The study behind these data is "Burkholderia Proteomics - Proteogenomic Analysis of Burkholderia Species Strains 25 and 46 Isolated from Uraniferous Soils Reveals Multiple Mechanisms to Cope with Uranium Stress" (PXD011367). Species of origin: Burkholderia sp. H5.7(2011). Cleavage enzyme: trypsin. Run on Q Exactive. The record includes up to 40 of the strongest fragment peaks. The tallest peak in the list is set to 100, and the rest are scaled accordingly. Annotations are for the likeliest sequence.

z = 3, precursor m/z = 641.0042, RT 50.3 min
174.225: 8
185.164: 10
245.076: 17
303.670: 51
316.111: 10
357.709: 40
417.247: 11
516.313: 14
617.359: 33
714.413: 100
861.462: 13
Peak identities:
m/z 417.25: y4
m/z 516.31: y5 +V
m/z 617.36: y6 +T
m/z 714.41: y7 +P
m/z 357.71: y7(2+)
m/z 245.08: int. DE
m/z 316.11: int. ADE
Candidate sequences:
- FALQTLAADEFPTVAQAK (0.60)
Precursor neutral mass: 1919.991 Da